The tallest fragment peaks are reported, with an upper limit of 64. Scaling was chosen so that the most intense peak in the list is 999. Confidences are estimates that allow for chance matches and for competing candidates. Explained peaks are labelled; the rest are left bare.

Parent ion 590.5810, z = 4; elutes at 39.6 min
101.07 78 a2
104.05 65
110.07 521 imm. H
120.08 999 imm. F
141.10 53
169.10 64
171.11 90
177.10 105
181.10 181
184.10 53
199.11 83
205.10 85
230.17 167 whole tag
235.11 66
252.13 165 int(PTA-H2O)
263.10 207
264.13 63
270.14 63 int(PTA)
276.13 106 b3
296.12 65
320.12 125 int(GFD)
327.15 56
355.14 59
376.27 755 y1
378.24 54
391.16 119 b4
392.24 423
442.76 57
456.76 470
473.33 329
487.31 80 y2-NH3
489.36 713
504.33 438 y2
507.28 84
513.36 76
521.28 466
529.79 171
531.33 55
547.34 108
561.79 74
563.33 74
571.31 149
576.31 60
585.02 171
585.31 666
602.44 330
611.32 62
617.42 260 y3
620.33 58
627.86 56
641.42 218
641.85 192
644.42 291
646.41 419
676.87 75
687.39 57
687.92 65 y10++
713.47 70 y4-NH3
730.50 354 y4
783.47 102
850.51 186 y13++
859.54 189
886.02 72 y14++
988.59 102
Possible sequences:
#1 AGFDPTAPDLHLGHTVLIQK[TMT6plex] [90%]
Monoisotopic mass: 2358.2899 Da; Mass error: +2.1 ppm; Matched intensity: 38%; Bond coverage: 9 of 19; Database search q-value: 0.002; Protein match: Tyrosine--tRNA ligase (tyrS, A0A6P1ZFN9); Residues: 31-50; Observed mass: 2358.295 Da

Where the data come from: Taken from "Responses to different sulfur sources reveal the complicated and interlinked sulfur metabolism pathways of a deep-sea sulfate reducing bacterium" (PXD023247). Derived from Oceanidesulfovibrio marinus. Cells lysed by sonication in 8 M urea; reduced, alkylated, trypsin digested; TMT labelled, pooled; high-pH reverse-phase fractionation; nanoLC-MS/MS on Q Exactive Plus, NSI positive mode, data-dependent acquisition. Experimental condition: run type: fraction series; strain: CS1; material: cells. The sample was digested using trypsin. The spectra come from Q Exactive Plus, and fragmentation was by HCD.